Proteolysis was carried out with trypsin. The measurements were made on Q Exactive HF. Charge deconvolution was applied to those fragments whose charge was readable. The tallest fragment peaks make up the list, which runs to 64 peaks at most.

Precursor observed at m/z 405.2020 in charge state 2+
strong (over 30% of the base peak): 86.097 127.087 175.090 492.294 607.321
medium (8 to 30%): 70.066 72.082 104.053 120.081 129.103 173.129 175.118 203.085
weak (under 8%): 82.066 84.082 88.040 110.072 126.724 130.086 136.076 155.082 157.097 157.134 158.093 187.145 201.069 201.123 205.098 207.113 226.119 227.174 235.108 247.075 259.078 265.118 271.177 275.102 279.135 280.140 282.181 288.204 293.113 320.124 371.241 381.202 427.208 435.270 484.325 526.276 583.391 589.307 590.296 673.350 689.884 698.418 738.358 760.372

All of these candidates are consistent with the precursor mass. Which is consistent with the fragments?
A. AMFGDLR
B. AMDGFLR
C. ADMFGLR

B = AMDGFLR. Match counts for b and y ions: 5 for A, 7 for B and 4 for C.

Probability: 99%
Fragment assignments: 86.097 immonium L/I | 88.040 immonium D | 104.053 immonium M | 120.081 immonium F | 158.093 y1-NH3 | 175.090 a2 | 175.118 y1 | 203.085 b2 | 205.098 GF internal | 247.075 MD internal | 271.177 y2-NH3 | 288.204 y2 | 320.124 DGF internal | 435.270 y3 | 492.294 y4 | 589.307 y5-H2O | 590.296 y5-NH3 | 607.321 y5 | 738.358 y6